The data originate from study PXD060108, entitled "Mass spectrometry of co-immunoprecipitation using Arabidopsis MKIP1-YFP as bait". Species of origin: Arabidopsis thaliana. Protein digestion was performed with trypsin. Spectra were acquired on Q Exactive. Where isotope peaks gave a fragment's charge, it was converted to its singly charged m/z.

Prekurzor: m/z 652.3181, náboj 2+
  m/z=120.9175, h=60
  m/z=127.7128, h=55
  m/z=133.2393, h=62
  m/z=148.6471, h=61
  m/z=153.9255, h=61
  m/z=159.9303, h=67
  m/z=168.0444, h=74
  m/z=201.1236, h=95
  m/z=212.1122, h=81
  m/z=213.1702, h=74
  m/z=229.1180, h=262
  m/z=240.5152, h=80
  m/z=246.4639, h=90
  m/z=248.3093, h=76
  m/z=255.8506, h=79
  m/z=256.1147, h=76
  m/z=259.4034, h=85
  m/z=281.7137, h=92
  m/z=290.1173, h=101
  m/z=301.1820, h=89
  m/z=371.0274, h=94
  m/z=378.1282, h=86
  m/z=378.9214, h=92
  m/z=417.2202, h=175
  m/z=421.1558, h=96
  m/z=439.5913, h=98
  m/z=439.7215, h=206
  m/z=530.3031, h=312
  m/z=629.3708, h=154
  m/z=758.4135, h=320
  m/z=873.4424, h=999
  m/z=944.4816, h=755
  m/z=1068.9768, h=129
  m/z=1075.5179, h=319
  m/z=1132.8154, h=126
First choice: IDMADEVINAGR (99%)
Modifications: none | Error: -1.7 ppm | Backbone bonds with an ion: 7 of 11 | Order not fixed by the main ion series: I1-D2, N9-R12
Marked peaks:
873.44  y8
944.48  y9
758.41  y7
1075.52  y10
530.30  y5
229.12  b2
417.22  y4
629.37  y6
201.12  a2